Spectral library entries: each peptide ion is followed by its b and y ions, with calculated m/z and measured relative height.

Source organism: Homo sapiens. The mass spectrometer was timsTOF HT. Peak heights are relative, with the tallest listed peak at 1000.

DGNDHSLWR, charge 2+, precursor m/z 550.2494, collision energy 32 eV
{287.099, 576} b_3
{361.198, 333} y_2
{402.126, 188} b_4
{474.282, 424} y_3
{539.184, 417} b_5
{561.314, 1000} y_4
{626.216, 583} b_6
{698.373, 812} y_5
{739.301, 354} b_7
{813.400, 549} y_6
{925.380, 472} b_8

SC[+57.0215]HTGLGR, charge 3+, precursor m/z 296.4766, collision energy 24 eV
{232.140, 102} y_2
{320.680, 134} y_6++
{345.224, 51} y_3
{385.129, 155} b_3
{400.695, 106} y_7++
{402.246, 733} y_4
{486.177, 53} b_4
{503.294, 1000} y_5
{543.198, 63} b_5
{640.353, 90} y_6

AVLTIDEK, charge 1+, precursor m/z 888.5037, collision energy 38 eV
{385.245, 685} b_4
{391.182, 534} y_3
{605.314, 822} y_5
{613.356, 1000} b_6
{718.398, 507} y_6

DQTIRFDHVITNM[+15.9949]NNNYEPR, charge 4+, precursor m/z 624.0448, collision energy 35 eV
{272.172, 539} y_2
{345.140, 244} b_3
{401.214, 345} y_3
{438.714, 125} b_7++
{507.244, 1000} b_8++
{556.778, 174} b_9++
{564.278, 409} y_4
{613.320, 145} b_10++
{614.326, 162} b_5
{663.844, 217} b_11++
{678.321, 328} y_5
{720.865, 194} b_12++
{761.394, 244} b_6
{792.363, 244} y_6
{876.421, 296} b_7
{906.406, 84} y_7
{1013.480, 96} b_8
{1112.548, 206} b_9

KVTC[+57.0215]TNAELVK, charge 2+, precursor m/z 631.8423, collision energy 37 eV
{246.181, 802} y_2
{488.308, 667} y_4
{590.297, 654} b_5
{704.340, 679} b_6
{774.436, 716} y_7
{775.377, 1000} b_7
{904.419, 494} b_8
{934.466, 519} y_8
{1017.503, 469} b_9
{1035.514, 420} y_9
{1116.572, 321} b_10

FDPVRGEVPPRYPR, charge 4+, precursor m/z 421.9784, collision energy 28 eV
{272.172, 335} y_2
{435.235, 409} y_3
{442.759, 389} y_7++
{507.280, 765} y_8++
{535.791, 1000} y_9++
{672.346, 450} b_6
{688.389, 248} y_5

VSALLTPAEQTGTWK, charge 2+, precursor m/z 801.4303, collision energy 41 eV
{258.145, 83} b_3
{333.192, 13} y_2
{371.229, 186} b_4
{434.240, 23} y_3
{484.313, 85} b_5
{491.261, 68} y_4
{585.361, 91} b_6
{592.309, 76} y_5
{682.413, 23} b_7
{720.367, 24} y_6
{753.451, 13} b_8
{849.410, 75} y_7
{882.493, 14} b_9
{920.447, 45} y_8
{1010.552, 12} b_10
{1017.500, 1000} y_9
{1118.548, 403} y_10
{1231.632, 94} y_11
{1269.668, 13} b_13
{1344.716, 29} y_12
{1415.753, 16} y_13
{1455.748, 17} b_14
{1502.785, 11} y_14

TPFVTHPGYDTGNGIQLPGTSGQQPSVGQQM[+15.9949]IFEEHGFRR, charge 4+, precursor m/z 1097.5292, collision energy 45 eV
{683.351, 225} b_6
{722.828, 310} b_14++
{779.370, 283} b_15++
{801.411, 217} y_6
{825.894, 372} y_13++
{837.425, 287} b_8
{843.400, 310} b_16++
{875.428, 326} y_14++
{899.942, 504} b_17++
{967.471, 291} y_16++
{976.979, 147} b_19++
{1031.500, 128} y_17++
{1095.529, 202} y_18++
{1115.516, 256} b_10
{1124.040, 182} y_19++
{1167.556, 147} y_20++
{1218.080, 256} y_21++
{1246.590, 171} y_22++
{1295.117, 1000} y_23++
{1351.659, 465} y_24++
{1387.628, 205} b_13
{1415.688, 252} y_25++
{1557.733, 186} b_15
{1557.762, 167} y_28++
{1586.273, 124} y_29++